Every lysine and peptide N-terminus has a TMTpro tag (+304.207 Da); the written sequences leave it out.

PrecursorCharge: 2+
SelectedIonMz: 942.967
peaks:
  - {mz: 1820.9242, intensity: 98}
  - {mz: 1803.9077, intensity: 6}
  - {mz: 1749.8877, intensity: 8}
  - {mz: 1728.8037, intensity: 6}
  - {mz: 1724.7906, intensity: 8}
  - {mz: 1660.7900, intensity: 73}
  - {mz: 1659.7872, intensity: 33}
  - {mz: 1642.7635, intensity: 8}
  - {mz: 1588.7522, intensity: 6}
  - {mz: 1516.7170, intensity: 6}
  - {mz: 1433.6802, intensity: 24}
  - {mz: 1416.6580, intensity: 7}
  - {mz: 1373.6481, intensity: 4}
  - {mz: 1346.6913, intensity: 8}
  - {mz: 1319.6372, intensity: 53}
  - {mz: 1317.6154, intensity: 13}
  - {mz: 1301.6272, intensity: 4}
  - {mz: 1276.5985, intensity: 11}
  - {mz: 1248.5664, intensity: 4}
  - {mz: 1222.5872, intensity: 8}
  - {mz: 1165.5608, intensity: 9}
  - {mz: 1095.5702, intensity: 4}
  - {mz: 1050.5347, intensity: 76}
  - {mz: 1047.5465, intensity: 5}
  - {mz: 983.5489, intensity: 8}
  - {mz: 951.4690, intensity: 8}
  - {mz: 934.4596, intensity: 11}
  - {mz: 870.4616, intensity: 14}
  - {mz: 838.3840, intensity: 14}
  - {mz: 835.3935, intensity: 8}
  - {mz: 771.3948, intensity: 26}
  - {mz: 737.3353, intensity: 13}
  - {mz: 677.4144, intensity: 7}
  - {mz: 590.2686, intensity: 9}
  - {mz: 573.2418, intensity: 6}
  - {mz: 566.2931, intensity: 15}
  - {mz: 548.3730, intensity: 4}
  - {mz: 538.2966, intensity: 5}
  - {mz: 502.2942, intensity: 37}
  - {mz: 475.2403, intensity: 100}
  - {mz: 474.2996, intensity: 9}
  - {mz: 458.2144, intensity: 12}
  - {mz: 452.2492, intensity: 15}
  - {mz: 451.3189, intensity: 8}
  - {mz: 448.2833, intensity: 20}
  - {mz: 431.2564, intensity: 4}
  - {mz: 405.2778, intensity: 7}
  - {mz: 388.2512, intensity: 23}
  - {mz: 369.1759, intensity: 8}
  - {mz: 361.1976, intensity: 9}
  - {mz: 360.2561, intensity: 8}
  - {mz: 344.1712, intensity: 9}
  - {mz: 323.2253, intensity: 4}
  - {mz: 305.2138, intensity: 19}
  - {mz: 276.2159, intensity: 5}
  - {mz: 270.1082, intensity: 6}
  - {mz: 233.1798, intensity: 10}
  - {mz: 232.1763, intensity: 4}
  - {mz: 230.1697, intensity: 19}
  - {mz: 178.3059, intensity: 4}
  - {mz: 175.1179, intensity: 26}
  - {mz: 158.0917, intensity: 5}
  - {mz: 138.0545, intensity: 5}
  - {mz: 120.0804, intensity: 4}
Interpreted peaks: 175.12 y1 +R | 361.20 y2 +W | 475.24 y3 +N | 590.27 y4 +D | 737.34 y5 +F | 838.38 y6 +T | 951.47 y7 +I | 1050.53 y8 +V | 1165.56 y9 +D | 1222.59 y10 +G | 1319.64 y11 +P | 1433.68 y12 +N | 452.25 b1 +M[Oxidation] | 566.29 b2 +N | 835.39 b5 +PGD | 934.46 b6 +V | 1047.55 b7 +I | 158.09 y1-NH3 | 344.17 y2-NH3 | 458.21 y3-NH3 | 573.24 y4-NH3 | 1301.63 y11-H2O | 1416.66 y12-NH3 | 502.29 b2-CH4SO | 771.39 b5-CH4SO | 870.46 b6-CH4SO | 983.55 b7-CH4SO | 1346.69 b10-CH4SO | 538.30 a2 | 270.11 internal PGD | 369.18 internal PGDV | 120.08 imm F | 305.21 intact tag
Best candidate: M[Oxidation]NPGDVITFDNWR
Estimated probability: 0.99
Mods: oxidation on M1 | Elemental formula: C77[13C]7H126N20[15N]2O25S | Bond coverage: 12 of 12 | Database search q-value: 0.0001 | Source protein: Gamma-butyrobetaine dioxygenase (Bbox1, Q924Y0) | Organism: Mus musculus | Observed mass: 1883.919 Da | Order taken from the database: none

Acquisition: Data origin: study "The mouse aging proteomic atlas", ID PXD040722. Species: Mus musculus. Sample details: strain: C57BL/6J; genotype: wild type; mixed in run: ages 6, 15, 24 and 30 months. Digestion protease: trypsin. Instrument used: Orbitrap Fusion Lumos.